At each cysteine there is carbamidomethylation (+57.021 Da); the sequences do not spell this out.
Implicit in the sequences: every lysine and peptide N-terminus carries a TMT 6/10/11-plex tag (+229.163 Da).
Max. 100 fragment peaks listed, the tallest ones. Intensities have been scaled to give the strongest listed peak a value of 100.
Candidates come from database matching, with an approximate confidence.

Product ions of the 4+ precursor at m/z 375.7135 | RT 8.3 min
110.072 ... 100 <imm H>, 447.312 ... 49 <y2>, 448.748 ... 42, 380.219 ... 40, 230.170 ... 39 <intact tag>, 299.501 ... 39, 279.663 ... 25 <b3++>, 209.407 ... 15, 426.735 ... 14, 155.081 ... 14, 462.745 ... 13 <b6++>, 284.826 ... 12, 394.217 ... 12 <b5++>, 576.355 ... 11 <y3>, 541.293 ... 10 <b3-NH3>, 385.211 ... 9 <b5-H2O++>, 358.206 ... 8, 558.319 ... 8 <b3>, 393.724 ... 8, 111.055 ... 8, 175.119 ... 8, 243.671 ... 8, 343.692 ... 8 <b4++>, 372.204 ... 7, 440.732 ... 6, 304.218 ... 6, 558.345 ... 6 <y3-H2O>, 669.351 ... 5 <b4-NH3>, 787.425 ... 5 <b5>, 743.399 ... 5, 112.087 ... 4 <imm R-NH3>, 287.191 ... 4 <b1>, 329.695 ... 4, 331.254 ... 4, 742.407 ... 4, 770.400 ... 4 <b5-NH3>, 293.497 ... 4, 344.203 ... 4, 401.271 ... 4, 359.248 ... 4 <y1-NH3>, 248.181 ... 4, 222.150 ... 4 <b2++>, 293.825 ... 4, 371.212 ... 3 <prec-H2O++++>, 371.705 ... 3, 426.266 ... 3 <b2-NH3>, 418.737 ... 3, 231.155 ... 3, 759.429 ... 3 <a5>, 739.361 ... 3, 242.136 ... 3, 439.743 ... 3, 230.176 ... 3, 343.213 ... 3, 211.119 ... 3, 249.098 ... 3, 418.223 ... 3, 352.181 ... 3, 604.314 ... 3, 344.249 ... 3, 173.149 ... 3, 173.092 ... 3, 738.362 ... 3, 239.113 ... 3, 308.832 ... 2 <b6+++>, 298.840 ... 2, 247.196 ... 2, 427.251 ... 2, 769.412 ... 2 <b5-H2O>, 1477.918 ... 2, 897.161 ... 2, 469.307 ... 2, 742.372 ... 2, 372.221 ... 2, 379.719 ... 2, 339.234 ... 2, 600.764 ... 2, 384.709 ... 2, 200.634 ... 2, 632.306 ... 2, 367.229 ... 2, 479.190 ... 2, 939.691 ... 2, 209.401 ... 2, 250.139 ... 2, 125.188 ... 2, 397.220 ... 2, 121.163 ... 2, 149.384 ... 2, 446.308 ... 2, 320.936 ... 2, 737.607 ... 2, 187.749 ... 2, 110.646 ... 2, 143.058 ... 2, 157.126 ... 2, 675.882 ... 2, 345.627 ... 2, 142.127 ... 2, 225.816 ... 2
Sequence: GRDQTHEAK - 99%
Mods: only the fixed ones; Chemical formula: C57[13C]8H108N18[15N]2O20; Calculated monoisotopic mass: 1498.8258 Da; Matched intensity: 46%; Backbone bonds with an ion: 7 of 8; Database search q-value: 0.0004; Protein's organism: Homo sapiens; Order not shown by the fragments: A8-K9

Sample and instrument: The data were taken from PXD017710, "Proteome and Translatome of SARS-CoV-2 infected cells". Derived from Homo sapiens. Sample details: run type: fraction series; material: cells; fraction: 2. The digestion used trypsin. Spectra were acquired by HCD fragmentation; the instrument was Q Exactive HF.